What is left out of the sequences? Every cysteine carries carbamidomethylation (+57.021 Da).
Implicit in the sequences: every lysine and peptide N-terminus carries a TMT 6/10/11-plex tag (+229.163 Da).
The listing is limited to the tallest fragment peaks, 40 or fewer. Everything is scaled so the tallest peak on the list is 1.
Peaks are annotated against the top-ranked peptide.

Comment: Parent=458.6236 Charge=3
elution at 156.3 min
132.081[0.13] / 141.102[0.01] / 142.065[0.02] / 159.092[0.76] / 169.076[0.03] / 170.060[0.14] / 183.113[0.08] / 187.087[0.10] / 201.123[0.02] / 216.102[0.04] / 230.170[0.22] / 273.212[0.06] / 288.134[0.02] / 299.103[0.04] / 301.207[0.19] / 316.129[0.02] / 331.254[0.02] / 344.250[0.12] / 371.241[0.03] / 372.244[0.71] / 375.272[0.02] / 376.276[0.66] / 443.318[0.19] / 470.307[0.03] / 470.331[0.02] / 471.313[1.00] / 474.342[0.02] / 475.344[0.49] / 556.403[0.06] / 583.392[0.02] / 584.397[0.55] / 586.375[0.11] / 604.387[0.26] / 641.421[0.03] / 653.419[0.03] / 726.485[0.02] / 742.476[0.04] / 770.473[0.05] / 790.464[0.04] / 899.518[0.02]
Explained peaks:
ion	m/z
b3	471.313
imm W	159.092
b2	372.244
y1	376.276
b4	584.397
y2	475.344
y3	604.387
tag ion	230.170
b1	301.207
a3	443.318
a2	344.250
y3-18	586.375
a4	556.403
a1	273.212
b5	770.473
a5	742.476
y4	790.464
b6	899.518
WE internal	316.129
WE-28 internal	288.134
Proposed sequence: AAVLWEVK - 99%
Modifications: only the fixed ones
Monoisotopic mass: 1372.8484 Da
Precursor mass error: +0.4 ppm
Intensity explained: 87%
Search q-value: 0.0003
Taxon: Homo sapiens

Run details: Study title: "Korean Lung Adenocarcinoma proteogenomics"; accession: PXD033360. Sample origin: Homo sapiens. Recorded for this sample: material: lung tissue; clinical group: never-smoker lung adenocarcinoma without EGFR or ALK alteration; extract: tryptic peptides, high-pH reversed-phase fraction, global proteome; fraction: 19. Protein digestion was performed with trypsin. The spectra come from Q Exactive, and fragmentation was by HCD.